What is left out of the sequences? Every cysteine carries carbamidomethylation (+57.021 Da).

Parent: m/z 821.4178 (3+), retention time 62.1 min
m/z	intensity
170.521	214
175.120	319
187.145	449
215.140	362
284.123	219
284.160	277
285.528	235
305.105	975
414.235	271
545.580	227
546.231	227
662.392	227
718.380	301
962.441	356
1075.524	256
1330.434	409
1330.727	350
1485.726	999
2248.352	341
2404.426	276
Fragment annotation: y1 +R (175.120), y6 (718.380), y8 +ED (962.441), y9 +L (1075.524), y13 (1485.726), b2 +LT (215.140), b3-H2O (284.160), a2 (187.145), int. PSTK (414.235)
Best hit: LTSFDPSTKPAEILEDDSLLDR [90%]
PTMs: none | Molecular formula: C107H172N26O40 | Calculated mass: 2461.2224 Da | Precursor error: +3.7 ppm | Intensity explained: 49% | Protein match: Ribosome quality control complex subunit 2 (SMACR_01600, A0A8S8ZWV0) | Residues the ladder does not order: L1-T2, S3-K9, P10-I13, E15-D16, D17-D21

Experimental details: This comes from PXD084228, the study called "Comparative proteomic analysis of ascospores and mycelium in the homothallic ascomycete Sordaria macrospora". Biological source: Sordaria macrospora. The sample: genotype: wild type; medium: SWG medium. The peptides result from digestion with trypsin. Spectra were acquired by HCD fragmentation; the instrument was Q Exactive HF.